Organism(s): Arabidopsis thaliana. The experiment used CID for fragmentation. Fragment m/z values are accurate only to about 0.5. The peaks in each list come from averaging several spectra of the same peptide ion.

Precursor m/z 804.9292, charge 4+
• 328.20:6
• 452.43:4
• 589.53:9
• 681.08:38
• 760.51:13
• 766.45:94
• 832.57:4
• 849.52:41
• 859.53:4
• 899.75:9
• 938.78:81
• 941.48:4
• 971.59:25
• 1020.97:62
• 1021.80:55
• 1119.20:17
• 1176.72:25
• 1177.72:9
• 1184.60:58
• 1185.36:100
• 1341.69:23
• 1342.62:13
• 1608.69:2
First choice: [+304.2054]-WAENFC[+57.0215]NDPAVK[+304.2054]PVMPETAK[+304.2054] (prob. 0.90)
Modified residues: an iTRAQ 8-plex tag on the N-terminus, carbamidomethylation on C6, an iTRAQ 8-plex tag on K12 and an iTRAQ 8-plex tag on K20; Theoretical neutral mass: 3215.6876 Da; Species: Arabidopsis thaliana
What each peak is: 849.52 -> y5, 1176.72 -> y8, 938.78 -> y12(2+), 1341.69 -> b8, 1608.69 -> b11, 1020.97 -> b12(2+), 1119.20 -> b14(2+), 1184.60 -> b15(2+), 832.57 -> y5-NH3, 1177.72 -> y8 M+1, 1342.62 -> b8 M+1